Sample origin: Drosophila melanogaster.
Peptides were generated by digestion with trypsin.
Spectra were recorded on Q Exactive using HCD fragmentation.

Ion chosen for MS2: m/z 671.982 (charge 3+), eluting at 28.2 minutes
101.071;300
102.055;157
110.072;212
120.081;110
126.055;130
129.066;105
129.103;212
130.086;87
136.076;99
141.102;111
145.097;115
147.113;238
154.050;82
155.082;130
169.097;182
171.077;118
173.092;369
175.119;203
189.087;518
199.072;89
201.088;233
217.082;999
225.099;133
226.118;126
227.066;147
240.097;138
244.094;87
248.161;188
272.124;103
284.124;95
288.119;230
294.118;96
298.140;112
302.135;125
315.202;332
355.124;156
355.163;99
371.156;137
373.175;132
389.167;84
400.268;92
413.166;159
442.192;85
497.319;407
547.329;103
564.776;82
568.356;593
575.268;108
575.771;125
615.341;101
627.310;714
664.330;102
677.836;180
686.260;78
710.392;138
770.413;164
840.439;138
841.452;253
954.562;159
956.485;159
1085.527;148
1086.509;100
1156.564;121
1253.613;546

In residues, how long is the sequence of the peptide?
Residue count: 20.

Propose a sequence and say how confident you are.
SEATAEATPAEDASDAPPKR
Est. probability: 99%
Could also be: n/a

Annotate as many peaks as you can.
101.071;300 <none>
102.055;157 <imm. E>
110.072;212 <none>
120.081;110 <none>
126.055;130 <none>
129.066;105 <none>
129.103;212 <none>
130.086;87 <none>
136.076;99 <none>
141.102;111 <internal PA-CO>
145.097;115 <internal AT-CO>
147.113;238 <none>
154.050;82 <none>
155.082;130 <internal AT-H2O>
169.097;182 <internal PA>
171.077;118 <none>
173.092;369 <internal AT>
175.119;203 <y1>
189.087;518 <a2>
199.072;89 <b2-H2O>
201.088;233 <internal EA>
217.082;999 <b2>
225.099;133 <none>
226.118;126 <none>
227.066;147 <none>
240.097;138 <none>
244.094;87 <none>
248.161;188 <none>
272.124;103 <internal AEA>
284.124;95 <internal DAP>
288.119;230 <b3>
294.118;96 <none>
298.140;112 <internal PAE>
302.135;125 <internal EAT>
315.202;332 <none>
355.124;156 <none>
355.163;99 <none>
371.156;137 <b4-H2O>
373.175;132 <internal EATA>
389.167;84 <b4>
400.268;92 <y3>
413.166;159 <internal PAED>
442.192;85 <b5-H2O>
497.319;407 <y4>
547.329;103 <none>
564.776;82 <none>
568.356;593 <y5>
575.268;108 <none>
575.771;125 <none>
615.341;101 <none>
627.310;714 <y12++>
664.330;102 <none>
677.836;180 <y13++>
686.260;78 <none>
710.392;138 <none>
770.413;164 <y7>
840.439;138 <none>
841.452;253 <y8>
954.562;159 <none>
956.485;159 <y9>
1085.527;148 <y10>
1086.509;100 <none>
1156.564;121 <y11>
1253.613;546 <y12>

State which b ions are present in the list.
b2, b3 and b4.

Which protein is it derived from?
Neurotactin (Nrt, P23654), residues 203 to 222.

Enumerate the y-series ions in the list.
y1, y3, y4, y5, y7, y8, y9, y10, y11, y12 and y13.